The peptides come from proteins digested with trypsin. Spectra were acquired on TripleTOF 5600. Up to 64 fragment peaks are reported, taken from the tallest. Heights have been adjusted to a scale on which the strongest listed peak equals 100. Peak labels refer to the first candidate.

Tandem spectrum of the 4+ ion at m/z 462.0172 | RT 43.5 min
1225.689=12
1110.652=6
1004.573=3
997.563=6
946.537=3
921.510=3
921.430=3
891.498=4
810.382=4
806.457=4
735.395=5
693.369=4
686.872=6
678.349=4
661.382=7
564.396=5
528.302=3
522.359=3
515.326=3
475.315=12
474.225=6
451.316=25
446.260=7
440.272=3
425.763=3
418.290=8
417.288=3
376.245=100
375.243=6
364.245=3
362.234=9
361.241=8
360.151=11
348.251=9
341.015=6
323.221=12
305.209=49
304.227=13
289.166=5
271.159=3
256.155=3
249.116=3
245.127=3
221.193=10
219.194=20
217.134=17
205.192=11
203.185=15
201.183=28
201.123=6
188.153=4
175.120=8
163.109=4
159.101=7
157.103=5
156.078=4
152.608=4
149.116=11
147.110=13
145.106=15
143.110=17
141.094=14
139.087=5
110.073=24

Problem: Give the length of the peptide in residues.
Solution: It contains 10 residues.

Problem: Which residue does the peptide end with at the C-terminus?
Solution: Lysine (K)

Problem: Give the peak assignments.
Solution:
m/z 451.316: y1 +K[iTRAQ8plex]
m/z 361.241: y3++ +NR
m/z 425.763: y4++ +E
m/z 997.563: y5 +F
m/z 1110.652: y6 +L
m/z 1225.689: y7 +D
m/z 686.872: y8++ +F
m/z 376.245: b1 +[iTRAQ8plex]-A
m/z 735.395: b4 +PFD
m/z 348.251: a1
m/z 360.151: int. PFD
m/z 305.209: intact tag

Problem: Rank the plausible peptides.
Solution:
  [iTRAQ8plex]-APFDLFENRK[iTRAQ8plex] | 0.99